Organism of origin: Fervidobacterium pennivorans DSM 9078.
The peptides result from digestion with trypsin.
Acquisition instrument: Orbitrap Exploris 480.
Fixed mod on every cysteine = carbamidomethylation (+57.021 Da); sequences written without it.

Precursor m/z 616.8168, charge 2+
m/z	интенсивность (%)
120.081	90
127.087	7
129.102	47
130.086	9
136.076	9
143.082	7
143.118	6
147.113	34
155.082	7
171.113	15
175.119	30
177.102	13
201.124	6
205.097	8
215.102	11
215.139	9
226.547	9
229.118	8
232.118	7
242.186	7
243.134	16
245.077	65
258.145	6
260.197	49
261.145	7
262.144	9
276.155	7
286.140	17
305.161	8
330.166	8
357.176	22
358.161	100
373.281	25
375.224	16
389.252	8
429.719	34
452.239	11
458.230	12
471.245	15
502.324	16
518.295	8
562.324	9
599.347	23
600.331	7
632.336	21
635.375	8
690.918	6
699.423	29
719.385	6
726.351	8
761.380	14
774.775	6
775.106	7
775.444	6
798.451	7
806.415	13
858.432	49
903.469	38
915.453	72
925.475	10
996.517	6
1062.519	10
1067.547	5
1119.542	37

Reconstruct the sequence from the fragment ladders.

The precursor, m/z 616.8168 with charge state 2+, has neutral mass 1231.619 Da.

y series, C-terminal residue first, counted from water plus a proton (19.018):
y1 175.119: +156.101 = R
y3 389.252: +214.133 = maybe L/I + T; order not shown
y4 518.295: +129.043 = E
y5 632.336: +114.041 = N
y6 761.380: +129.044 = E
y7 858.432: +97.052 = P
y8 915.453: +57.021 = G
y9 1062.519: +147.066 = F
y10 1119.542: +57.023 = G
Step from the final y ion to the whole peptide (MH+): 113.08 = L/I

From these steps alone: LGFGPENE[gap 214.133]R. L is written for L/I.

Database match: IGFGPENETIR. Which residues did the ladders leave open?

214.133 = TI (calculated 214.132)
Its calculated mass is 1231.620 Da, and the precursor gives 1231.619.

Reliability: 99%
Labelled peaks: 175.12 [y1] | 389.25 [y3] | 518.30 [y4] | 632.34 [y5] | 761.38 [y6] | 858.43 [y7] | 429.72 [y7^2+] | 915.45 [y8] | 458.23 [y8^2+] | 1062.52 [y9] | 1119.54 [y10] | 171.11 [b2] | 143.12 [a2] | 120.08 [immonium F]